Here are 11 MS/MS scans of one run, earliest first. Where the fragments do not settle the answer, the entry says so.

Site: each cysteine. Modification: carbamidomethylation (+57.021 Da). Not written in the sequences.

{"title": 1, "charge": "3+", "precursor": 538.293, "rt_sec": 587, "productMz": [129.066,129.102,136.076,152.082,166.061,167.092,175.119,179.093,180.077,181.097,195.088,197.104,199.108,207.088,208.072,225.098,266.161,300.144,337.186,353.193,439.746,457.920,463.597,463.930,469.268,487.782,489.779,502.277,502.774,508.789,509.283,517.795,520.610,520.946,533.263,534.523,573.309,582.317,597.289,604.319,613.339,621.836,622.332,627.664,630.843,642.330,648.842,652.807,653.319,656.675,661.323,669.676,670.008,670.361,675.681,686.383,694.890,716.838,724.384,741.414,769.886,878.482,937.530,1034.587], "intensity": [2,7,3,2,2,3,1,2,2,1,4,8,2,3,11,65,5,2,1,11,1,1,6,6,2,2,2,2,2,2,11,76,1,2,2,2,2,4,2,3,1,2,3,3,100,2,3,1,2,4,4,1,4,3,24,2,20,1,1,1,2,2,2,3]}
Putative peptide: SHKPEPPVAGPGR[+14.0157]GGR (prob. 90%)
Mods: methylation on R13
Peak labels: 129.066 (internal-AG); 175.119 (y1); 197.104 (a2); 207.088 (b2-H2O); 225.098 (b2); 266.161 (internal-HK); 353.193 (b3); 463.597 (y14+++); 463.930 (y14+++ iso1); 469.268 (y10++); 509.283 (y11-NH3++); 517.795 (y11++); 573.309 (y12-H2O++); 582.317 (y12++); 621.836 (y13-H2O++); 622.332 (y13-NH3++); 630.843 (y13++); 686.383 (y14-NH3++); 694.890 (y14++); 724.384 (y8-NH3); 741.414 (y8); 937.530 (y10); 1034.587 (y11)

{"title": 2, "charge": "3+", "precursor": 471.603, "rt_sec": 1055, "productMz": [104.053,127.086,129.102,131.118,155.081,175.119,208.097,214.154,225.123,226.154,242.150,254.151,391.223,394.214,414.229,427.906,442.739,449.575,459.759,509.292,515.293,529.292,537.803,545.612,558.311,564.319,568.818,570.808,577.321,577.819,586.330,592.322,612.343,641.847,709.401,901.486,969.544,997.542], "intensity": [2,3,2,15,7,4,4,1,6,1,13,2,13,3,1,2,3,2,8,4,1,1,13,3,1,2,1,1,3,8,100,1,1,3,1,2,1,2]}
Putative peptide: LQPGVGTSGR[+14.0157]GTLR (prob. 90%)
Mods: methylation on R10
Peak labels: 127.086 (internal-PG-CO); 155.081 (internal-PG); 175.119 (y1); 214.154 (a2); 225.123 (b2-NH3); 242.150 (b2); 254.151 (internal-PGV); 391.223 (y12+++); 459.759 (y9++); 509.292 (y10++); 529.292 (y11-NH3++); 537.803 (y11++); 577.321 (y12-H2O++); 577.819 (y12-NH3++); 586.330 (y12++); 641.847 (y13-NH3++); 901.486 (y9-NH3)

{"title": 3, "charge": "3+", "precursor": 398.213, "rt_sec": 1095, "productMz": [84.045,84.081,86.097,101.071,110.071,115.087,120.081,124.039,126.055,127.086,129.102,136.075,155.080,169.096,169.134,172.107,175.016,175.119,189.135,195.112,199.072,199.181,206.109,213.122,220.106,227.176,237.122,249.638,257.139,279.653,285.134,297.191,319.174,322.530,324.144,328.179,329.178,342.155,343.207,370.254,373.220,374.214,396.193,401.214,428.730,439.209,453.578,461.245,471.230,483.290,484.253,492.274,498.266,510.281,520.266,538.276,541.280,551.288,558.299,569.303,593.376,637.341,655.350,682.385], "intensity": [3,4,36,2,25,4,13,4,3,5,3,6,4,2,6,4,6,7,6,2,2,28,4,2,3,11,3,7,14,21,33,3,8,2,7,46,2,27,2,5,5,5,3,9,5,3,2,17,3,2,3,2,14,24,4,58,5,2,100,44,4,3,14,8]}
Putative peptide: HFGPVPPSQGR[+14.0157] (prob. 99%)
Mods: methylation on R11
Peak labels: 84.045 (imm Q-NH3); 101.071 (imm Q); 110.071 (imm H); 120.081 (imm F); 127.086 (internal-GP-CO); 155.080 (internal-GP); 172.107 (y1-NH3); 189.135 (y1); 195.112 (internal-PP); 220.106 (b4++); 257.139 (a2); 279.653 (y5++); 285.134 (b2); 319.174 (y6-H2O++); 324.144 (b3-H2O); 328.179 (y6++); 342.155 (b3); 374.214 (y3); 439.209 (b4); 461.245 (y4); 510.281 (a5); 520.266 (b5-H2O); 538.276 (b5); 558.299 (y5); 637.341 (y6-H2O); 655.350 (y6)

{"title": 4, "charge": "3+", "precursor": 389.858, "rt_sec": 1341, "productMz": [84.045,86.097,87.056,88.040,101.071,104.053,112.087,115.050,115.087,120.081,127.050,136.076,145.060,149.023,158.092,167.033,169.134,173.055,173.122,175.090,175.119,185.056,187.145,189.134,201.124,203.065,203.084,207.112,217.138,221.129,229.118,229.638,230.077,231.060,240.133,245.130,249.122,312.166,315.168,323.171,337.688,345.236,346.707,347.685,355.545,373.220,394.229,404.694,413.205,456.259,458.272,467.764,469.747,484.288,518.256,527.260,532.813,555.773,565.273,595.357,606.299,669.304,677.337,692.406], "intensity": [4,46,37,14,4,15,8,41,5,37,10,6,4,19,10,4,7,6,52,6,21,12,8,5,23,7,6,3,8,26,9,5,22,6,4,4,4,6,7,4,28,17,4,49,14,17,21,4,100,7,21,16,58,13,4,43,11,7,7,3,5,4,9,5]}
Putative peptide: GGDLMAYDR[+14.0157]R (prob. 98%)
Mods: methylation on R9
Peak labels: 86.097 (imm L/I); 87.056 (a2); 88.040 (imm D); 104.053 (imm M); 112.087 (imm R-NH3); 115.050 (b2); 136.076 (imm Y); 145.060 (internal-GD-CO); 158.092 (y1-NH3); 173.055 (internal-GD); 173.122 (y2++); 175.090 (internal-MA-CO); 175.119 (y1); 201.124 (internal-DL-CO); 203.084 (internal-MA); 217.138 (internal-LM-CO); 229.118 (internal-DL); 230.077 (b3); 245.130 (internal-LM); 312.166 (y4++); 345.236 (y2); 347.685 (y5++); 404.694 (y6-NH3++); 413.205 (y6++); 469.747 (y7++); 518.256 (y8-H2O++); 527.260 (y8++); 555.773 (y9++); 606.299 (y4-NH3); 677.337 (y5-NH3)

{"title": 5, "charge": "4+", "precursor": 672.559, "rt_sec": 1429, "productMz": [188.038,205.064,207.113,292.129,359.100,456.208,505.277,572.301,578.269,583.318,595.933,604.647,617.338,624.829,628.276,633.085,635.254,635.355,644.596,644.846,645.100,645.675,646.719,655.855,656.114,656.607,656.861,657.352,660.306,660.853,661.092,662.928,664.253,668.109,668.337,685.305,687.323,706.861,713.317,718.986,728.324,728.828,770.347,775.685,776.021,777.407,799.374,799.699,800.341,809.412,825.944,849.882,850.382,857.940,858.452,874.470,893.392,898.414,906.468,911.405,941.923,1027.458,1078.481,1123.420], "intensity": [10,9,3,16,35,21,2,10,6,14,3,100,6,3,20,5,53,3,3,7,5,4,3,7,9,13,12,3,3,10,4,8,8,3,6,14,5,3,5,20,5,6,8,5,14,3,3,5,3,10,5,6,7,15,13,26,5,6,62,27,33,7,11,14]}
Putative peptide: GAYAGITGNPSGWHSSSR[+14.0157]GHDGMSQR (prob. 90%)
Mods: methylation on R18
Peak labels: 292.129 (b3); 578.269 (y5); 595.933 (y16+++); 628.276 (y17+++); 685.305 (b14++); 718.986 (y20+++); 728.324 (y13++); 728.828 (b15++); 775.685 (y22+++); 799.374 (y23+++); 849.882 (y15++); 850.382 (y15++ iso1); 893.392 (y16++); 941.923 (y17++); 1027.458 (y19++)

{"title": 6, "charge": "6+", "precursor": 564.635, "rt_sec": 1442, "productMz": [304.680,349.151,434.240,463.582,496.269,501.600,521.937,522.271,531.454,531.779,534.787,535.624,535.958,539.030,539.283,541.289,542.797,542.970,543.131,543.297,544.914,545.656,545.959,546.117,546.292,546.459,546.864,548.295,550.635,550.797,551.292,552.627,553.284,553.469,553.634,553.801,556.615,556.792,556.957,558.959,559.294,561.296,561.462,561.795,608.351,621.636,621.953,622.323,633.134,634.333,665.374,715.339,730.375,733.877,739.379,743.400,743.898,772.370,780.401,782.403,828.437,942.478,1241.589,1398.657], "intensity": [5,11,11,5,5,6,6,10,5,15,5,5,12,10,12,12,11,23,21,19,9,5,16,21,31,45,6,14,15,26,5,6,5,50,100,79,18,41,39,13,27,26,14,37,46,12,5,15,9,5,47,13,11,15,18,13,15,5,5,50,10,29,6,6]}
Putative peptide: unassigned

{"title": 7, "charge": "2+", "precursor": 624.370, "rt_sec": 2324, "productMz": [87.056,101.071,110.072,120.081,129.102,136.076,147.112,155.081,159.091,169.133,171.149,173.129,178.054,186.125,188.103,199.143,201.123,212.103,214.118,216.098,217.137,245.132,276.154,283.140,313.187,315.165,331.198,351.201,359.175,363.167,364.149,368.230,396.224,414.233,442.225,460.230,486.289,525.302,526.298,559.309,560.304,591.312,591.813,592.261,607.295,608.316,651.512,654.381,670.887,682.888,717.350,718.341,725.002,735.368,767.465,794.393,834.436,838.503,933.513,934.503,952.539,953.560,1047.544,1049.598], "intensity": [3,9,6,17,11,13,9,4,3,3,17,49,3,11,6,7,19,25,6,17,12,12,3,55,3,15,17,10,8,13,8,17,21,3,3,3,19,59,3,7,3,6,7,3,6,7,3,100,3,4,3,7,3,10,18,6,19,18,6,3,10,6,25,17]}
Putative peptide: none found
A peptide near this m/z would explain some peaks: TVNVVQFEPSK/2 at m/z 624.34, with 147.112 (y1); 201.123 (b2); 315.165 (b3); 331.198 (y3); 414.233 (b4); 735.368 (y6); 834.436 (y7); 1047.544 (y9)

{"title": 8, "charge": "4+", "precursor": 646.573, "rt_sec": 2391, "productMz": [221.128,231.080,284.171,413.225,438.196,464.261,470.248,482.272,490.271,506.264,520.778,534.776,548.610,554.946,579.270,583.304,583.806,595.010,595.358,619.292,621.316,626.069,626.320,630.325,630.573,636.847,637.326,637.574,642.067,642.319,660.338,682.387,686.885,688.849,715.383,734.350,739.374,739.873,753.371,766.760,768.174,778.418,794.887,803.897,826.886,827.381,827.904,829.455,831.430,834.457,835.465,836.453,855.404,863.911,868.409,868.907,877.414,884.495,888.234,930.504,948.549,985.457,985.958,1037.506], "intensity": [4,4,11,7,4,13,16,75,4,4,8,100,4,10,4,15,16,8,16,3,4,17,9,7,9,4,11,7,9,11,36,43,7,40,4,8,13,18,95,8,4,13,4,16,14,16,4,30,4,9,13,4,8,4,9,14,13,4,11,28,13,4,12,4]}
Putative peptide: unassigned

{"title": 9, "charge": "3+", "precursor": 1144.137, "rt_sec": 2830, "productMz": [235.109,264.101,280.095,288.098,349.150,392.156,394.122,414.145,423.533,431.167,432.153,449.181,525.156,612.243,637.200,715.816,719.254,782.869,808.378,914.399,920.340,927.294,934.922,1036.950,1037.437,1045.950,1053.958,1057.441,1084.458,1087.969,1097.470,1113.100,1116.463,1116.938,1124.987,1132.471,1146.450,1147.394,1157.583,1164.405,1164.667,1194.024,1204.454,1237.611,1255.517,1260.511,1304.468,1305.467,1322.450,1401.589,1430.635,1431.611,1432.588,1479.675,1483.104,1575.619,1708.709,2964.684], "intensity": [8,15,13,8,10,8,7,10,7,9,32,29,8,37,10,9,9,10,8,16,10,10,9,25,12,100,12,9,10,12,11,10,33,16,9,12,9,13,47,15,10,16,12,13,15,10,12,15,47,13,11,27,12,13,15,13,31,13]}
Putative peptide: not identified

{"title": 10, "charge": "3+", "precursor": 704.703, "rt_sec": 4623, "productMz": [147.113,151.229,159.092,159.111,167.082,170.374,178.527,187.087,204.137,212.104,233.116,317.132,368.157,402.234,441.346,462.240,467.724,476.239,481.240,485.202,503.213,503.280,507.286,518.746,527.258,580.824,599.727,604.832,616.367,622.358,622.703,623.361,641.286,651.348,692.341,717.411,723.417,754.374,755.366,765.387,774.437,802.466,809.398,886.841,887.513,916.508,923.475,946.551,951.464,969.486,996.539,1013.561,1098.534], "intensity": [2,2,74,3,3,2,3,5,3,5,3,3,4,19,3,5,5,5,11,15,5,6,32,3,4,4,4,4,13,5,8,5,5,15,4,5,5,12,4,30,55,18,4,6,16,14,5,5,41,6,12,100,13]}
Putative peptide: unidentified

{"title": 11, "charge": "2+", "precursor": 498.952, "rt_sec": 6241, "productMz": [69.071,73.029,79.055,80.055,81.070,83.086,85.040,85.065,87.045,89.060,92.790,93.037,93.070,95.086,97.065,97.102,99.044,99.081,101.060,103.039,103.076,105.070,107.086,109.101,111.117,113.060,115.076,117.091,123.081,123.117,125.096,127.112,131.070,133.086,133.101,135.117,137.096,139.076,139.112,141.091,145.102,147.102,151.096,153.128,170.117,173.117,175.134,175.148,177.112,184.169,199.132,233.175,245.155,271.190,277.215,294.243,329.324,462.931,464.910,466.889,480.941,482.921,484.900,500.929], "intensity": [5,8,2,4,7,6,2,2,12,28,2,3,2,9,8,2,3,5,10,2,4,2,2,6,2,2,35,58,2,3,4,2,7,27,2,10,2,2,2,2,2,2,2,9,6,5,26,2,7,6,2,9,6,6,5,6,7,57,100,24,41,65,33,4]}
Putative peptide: unassigned

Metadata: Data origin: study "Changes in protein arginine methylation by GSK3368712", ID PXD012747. The sample analysed here came from Homo sapiens. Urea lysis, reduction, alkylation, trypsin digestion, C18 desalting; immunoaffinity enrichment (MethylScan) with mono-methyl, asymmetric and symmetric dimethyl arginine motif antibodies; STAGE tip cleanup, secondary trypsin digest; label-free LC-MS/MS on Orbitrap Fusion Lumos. Digestion: trypsin. Acquired with HCD fragmentation.